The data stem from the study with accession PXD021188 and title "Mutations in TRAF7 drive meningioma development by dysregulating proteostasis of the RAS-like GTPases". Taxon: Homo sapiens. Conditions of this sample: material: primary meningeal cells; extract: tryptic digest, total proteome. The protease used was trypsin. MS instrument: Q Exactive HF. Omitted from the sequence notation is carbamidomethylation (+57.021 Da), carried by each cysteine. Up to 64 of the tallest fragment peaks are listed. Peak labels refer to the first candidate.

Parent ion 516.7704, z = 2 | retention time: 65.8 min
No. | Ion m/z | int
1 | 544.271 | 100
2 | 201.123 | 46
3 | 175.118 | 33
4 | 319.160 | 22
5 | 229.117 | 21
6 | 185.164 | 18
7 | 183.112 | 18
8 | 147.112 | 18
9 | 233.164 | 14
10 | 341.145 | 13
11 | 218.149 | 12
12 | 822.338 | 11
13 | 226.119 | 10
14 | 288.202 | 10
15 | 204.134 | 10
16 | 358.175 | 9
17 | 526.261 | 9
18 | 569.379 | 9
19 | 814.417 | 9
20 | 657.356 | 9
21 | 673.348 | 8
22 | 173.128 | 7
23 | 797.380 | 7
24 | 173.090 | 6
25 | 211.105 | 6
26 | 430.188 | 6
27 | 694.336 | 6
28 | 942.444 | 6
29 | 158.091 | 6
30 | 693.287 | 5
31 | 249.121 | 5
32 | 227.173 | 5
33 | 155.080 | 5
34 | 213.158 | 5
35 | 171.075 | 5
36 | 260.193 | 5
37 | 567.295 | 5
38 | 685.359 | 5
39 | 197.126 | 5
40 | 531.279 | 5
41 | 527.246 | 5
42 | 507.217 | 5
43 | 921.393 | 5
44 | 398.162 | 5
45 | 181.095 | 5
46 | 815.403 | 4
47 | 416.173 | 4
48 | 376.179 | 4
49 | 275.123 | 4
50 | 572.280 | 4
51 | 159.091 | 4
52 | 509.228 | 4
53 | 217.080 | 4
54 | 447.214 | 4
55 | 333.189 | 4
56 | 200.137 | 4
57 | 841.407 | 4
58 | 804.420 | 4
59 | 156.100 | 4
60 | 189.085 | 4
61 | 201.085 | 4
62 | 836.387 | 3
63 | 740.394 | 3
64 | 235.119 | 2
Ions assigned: 147.11: y1, 201.12: a2, 204.13: y2, 211.11: b2-H2O, 226.12: PQ internal, 229.12: b2, 319.16: y3, 341.15: PQD internal, 358.18: b3-H2O, 430.19: y4-NH3, 447.21: y4, 526.26: y5-H2O, 527.25: y5-NH3, 544.27: y5, 657.36: y6, 804.42: y7
Matches:
1) EVFIPQDGK (secure)
Elemental formula: C47H73N11O15; Theoretical neutral mass: 1031.5288 Da; Intensity explained: 48%; From protein: Cysteine--tRNA ligase, cytoplasmic (CARS1, P49589); Location: 40-48; Precursor neutral mass: 1031.526 Da; Order taken from the database: E1-V2